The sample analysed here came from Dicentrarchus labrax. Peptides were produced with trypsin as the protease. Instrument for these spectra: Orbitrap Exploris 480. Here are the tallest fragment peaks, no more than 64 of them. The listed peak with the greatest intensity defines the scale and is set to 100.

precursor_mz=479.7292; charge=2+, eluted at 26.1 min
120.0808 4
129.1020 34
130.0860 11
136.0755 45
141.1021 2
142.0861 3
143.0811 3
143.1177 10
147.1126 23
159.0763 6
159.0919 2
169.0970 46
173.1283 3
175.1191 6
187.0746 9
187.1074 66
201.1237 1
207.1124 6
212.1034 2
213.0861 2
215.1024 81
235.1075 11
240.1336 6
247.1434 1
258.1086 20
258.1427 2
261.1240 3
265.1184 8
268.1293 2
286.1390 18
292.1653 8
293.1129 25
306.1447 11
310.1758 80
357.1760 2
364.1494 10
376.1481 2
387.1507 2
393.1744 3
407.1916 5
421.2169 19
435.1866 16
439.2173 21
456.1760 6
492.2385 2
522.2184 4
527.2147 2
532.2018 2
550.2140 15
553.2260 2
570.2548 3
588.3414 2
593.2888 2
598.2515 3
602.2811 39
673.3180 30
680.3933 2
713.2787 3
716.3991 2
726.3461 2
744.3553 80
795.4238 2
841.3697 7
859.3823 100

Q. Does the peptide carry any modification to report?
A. No, none.

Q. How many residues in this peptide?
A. Residues: 8.

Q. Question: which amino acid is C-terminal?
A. The residue is lysine (K).

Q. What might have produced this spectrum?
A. VDAAYEYK
Certainty: very high, 99%

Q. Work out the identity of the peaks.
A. 147.1126 -> y1; 310.1758 -> y2; 439.2173 -> y3; 602.2811 -> y4; 673.3180 -> y5; 744.3553 -> y6; 859.3823 -> y7; 215.1024 -> b2; 286.1390 -> b3; 357.1760 -> b4; 129.1020 -> y1-H2O; 130.0860 -> y1-NH3; 292.1653 -> y2-H2O; 726.3461 -> y6-H2O; 841.3697 -> y7-H2O; 268.1293 -> b3-H2O; 187.1074 -> a2; 258.1427 -> a3; 143.0811 -> AA internal; 207.1124 -> AY-CO internal; 235.1075 -> AY internal; 258.1086 -> DAA internal; 265.1184 -> YE-CO internal; 293.1129 -> YE internal; 306.1447 -> AAY internal; 364.1494 -> AYE internal; 435.1866 -> AAYE internal; 456.1760 -> YEY internal; 527.2147 -> AYEY internal; 136.0755 -> Y immonium

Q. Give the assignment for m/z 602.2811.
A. m/z 602.2811: y4, the last 4 residues (YEYK), charge 1+.

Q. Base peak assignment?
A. Ion: y7. m/z: 859.3823. Corresponds to the last 7 residues (DAAYEYK), charge 1+.

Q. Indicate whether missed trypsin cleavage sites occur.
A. Missed sites: 0.